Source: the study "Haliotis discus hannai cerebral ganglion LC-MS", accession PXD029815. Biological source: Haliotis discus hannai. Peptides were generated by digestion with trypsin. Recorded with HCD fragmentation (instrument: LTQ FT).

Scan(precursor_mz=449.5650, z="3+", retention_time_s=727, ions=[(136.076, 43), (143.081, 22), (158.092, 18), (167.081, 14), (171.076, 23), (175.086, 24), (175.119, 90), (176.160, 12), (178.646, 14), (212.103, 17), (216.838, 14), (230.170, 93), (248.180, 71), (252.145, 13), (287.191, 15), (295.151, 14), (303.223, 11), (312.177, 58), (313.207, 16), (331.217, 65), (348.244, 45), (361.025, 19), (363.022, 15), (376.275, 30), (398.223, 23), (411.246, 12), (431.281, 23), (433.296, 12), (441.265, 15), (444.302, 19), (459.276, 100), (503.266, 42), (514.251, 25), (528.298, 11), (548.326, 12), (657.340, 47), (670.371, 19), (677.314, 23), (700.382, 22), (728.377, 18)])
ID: [TMT6plex]-TQPNYW[Oxidation]HR (strong)
Modifications: a TMT 6/10/11-plex tag on the N-terminus and oxidation on W6; Elemental formula: C58[13C]4H88N17[15N]O16; Error: +0.1 ppm; Bond coverage: 6 of 7; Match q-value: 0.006; Neutral mass: 1345.673 Da
Fragment annotation:
136.076 Imm-Y
158.092 y1-NH3
175.119 y1
212.103 internal-PN
230.170 tag ion
295.151 y2-NH3
303.223 a1
312.177 y2
331.217 b1
431.281 a2
441.265 b2-H2O
459.276 b2
514.251 y3
670.371 b4
677.314 y4